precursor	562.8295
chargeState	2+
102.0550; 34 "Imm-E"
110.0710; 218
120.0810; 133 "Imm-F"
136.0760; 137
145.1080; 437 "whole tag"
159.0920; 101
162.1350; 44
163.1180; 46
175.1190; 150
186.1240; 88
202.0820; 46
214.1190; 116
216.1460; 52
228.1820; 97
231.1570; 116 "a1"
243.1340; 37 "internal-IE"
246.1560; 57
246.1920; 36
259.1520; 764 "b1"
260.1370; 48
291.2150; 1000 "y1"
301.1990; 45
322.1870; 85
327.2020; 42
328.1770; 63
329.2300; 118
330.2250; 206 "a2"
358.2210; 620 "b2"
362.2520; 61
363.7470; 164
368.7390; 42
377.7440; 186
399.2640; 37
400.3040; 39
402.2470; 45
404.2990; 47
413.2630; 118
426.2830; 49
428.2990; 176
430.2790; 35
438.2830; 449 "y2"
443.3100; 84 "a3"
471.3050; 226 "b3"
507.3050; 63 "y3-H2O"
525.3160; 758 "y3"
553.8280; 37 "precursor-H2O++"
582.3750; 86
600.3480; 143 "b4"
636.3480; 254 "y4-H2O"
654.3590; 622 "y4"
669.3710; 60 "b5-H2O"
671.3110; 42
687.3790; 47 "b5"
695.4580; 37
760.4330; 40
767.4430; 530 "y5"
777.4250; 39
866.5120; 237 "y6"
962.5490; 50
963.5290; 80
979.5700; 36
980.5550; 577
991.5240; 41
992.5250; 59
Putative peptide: (+144.10)-NVIESFK(+144.10)
Estimated confidence: 99%
Close rivals: -
Precursor mass error: -3.2 ppm | Intensity explained: 65% | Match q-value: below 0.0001 | Source protein: Dynein axonemal heavy chain 1 (Dnah1, E9Q8T7) | Protein positions: 1041-1047 | Taxon: Mus musculus | Observed mass: 1123.644 Da | Stretches of unproven order: none

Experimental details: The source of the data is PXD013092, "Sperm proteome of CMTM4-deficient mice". organism=Mus musculus. Sample conditions: material: sperm; itraq mix: Cmtm4 knockout and wild type. The protease used was trypsin. The measurements were made on Q Exactive.